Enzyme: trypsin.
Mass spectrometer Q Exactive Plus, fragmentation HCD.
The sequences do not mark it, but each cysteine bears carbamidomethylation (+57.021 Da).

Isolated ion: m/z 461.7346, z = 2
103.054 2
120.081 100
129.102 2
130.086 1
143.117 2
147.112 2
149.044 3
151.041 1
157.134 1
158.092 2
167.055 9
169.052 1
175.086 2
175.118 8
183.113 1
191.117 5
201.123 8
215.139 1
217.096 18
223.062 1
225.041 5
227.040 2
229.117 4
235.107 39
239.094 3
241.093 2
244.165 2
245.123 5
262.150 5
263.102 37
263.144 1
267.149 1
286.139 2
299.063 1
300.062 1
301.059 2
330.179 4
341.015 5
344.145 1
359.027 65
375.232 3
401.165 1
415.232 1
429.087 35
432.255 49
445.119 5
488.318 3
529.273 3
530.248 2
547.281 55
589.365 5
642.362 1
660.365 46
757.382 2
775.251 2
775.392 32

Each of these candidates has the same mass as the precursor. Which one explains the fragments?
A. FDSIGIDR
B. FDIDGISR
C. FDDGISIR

Select B (FDIDGISR).

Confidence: 0.99
Peaks accounted for: imm. F (120.08), y(1)-NH3 (158.09), y(1) (175.12), int(IS-H2O) (183.11), int(IS) (201.12), int(DI) (229.12), a(2) (235.11), y(2)-NH3 (245.12), y(2) (262.15), b(2) (263.10), int(IDG) (286.14), int(DID) (344.15), y(3) (375.23), int(DIDG) (401.17), y(4)-NH3 (415.23), y(4) (432.26), y(5)-H2O (529.27), y(5) (547.28), y(6) (660.37), y(7)-H2O (757.38), y(7) (775.39)